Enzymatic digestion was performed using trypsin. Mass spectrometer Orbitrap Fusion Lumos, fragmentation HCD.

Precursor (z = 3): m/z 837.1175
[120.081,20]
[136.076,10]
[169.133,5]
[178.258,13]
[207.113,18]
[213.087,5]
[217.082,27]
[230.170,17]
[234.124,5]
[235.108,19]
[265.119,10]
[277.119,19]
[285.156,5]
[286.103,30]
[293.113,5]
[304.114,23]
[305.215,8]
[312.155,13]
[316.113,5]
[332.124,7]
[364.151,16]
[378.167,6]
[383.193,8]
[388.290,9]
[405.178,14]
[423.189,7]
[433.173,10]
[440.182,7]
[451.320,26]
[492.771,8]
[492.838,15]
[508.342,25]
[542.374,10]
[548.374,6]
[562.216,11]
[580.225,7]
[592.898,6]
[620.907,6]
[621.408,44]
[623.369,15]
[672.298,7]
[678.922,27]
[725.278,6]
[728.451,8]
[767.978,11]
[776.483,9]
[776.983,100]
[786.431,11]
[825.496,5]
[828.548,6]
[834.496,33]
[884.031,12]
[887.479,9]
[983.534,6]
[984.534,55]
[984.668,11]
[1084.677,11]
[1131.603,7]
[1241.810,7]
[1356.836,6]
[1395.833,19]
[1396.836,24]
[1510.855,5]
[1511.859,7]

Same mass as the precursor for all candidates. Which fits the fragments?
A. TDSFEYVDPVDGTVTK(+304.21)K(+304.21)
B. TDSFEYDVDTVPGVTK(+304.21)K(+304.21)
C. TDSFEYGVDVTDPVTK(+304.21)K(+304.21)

Candidate A, TDSFEYVDPVDGTVTK(+304.21)K(+304.21). The counts of b and y ions that match are 16 for A, 9 for B and 8 for C.

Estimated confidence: secure, 99%
Assignments: y1 at 451.320, y3 at 984.668, y3²⁺ at 492.838, y4²⁺ at 542.374, y5²⁺ at 592.898, y6 at 1241.810, y6²⁺ at 621.408, y7 at 1356.836, y7²⁺ at 678.922, y8²⁺ at 728.451, y9²⁺ at 776.983, y10²⁺ at 834.496, y11²⁺ at 884.031, b2 at 217.082, b3 at 304.114, b5 at 580.225, y9-H2O²⁺ at 767.978, y10-H2O²⁺ at 825.496, b3-H2O at 286.103, b4-H2O at 433.173, b5-H2O at 562.216, b6-H2O at 725.278, internal-SF-CO at 207.113, internal-DP at 213.087, internal-SF at 235.108, internal-EY-CO at 265.119, internal-FE at 277.119, internal-EY at 293.113, internal-VDP at 312.155, internal-SFE at 364.151, internal-YVD at 378.167, internal-FEY at 440.182, immonium F at 120.081, immonium Y at 136.076, whole tag at 305.215